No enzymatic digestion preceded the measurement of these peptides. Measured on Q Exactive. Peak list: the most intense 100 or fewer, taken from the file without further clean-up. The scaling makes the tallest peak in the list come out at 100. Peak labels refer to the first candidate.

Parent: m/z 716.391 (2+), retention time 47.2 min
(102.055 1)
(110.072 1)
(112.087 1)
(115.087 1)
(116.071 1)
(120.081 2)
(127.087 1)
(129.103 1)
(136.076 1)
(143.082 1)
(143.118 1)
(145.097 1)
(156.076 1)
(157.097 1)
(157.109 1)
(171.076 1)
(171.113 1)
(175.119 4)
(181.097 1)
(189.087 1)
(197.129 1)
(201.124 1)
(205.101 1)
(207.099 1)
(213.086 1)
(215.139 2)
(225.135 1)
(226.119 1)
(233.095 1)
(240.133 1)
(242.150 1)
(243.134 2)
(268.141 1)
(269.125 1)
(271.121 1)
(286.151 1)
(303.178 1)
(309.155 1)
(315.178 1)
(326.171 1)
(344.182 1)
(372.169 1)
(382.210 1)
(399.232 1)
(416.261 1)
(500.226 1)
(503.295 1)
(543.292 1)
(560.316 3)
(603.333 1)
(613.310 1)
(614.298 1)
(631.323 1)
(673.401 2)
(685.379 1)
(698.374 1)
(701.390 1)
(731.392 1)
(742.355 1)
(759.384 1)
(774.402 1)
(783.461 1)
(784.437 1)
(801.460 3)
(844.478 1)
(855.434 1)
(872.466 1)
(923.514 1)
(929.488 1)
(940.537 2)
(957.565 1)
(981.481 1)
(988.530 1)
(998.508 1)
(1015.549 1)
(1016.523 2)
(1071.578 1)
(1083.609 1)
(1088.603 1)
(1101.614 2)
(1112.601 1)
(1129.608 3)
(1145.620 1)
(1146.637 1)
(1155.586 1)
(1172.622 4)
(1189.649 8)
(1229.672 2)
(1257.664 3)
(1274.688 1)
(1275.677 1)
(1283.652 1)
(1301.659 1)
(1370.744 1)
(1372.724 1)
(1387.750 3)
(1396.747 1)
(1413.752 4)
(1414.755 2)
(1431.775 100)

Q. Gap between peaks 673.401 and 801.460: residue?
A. It works out to 128.059, which fits glutamine (Q) (residue mass 128.059).

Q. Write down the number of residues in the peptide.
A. 12 residues long.

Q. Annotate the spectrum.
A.
mz,ion
102.06,immonium E
112.09,immonium R-NH3
157.11,y(1)-H2O
175.12,y(1)
215.14,a(2)
243.13,b(2)
286.15,y(2)-NH3
303.18,y(2)
326.17,b(3)-H2O
344.18,b(3)
399.23,y(3)-NH3
416.26,y(3)
503.30,y(4)
543.29,y(5)-NH3
560.32,y(5)
603.33,a(5)
613.31,b(5)-H2O
614.30,b(5)-NH3
631.32,b(5)
673.40,y(6)
731.39,a(6)
742.36,b(6)-NH3
759.38,b(6)
784.44,y(7)-NH3
801.46,y(7)
844.48,a(7)
855.43,b(7)-NH3
872.47,b(7)
929.49,b(8)
940.54,y(8)-NH3
957.57,y(8)
988.53,a(9)
998.51,b(9)-H2O
1016.52,b(9)
1071.58,y(9)-NH3
1088.60,y(9)
1101.61,a(10)
1129.61,b(10)
1172.62,y(10)-NH3
1189.65,y(10)
1229.67,a(11)
1257.66,b(11)
1301.66,y(11)-NH3
1431.78,precursor

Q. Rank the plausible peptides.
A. LETMRQLGSLQR
Certainty: very high
Alternatives: none